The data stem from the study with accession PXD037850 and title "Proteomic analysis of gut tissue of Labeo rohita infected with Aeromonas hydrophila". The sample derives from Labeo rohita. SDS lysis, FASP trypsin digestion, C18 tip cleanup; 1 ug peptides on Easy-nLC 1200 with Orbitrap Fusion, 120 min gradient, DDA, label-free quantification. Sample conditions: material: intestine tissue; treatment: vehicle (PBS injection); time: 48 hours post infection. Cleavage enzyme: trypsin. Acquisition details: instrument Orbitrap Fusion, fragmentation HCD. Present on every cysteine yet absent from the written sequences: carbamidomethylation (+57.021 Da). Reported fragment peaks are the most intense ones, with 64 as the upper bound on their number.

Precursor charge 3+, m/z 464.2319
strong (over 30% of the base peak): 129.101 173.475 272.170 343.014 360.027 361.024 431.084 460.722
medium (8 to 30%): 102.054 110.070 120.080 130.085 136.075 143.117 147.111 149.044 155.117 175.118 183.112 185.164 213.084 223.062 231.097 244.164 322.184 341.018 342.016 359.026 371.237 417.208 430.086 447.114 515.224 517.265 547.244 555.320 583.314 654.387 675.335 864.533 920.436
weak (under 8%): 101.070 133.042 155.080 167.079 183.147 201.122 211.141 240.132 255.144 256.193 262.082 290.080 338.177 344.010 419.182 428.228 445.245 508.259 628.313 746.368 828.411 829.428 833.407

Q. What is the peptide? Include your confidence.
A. EEVLSSAKENER (confidence 99%)

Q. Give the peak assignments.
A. a1 102.054 | y1 175.118 | a2 231.097 | y7(2+) 417.208 | y8(2+) 460.722 | y9-H2O(2+) 508.259 | y9(2+) 517.265 | y4 547.244 | y5 675.335 | y6 746.368 | y7 833.407 | y8 920.436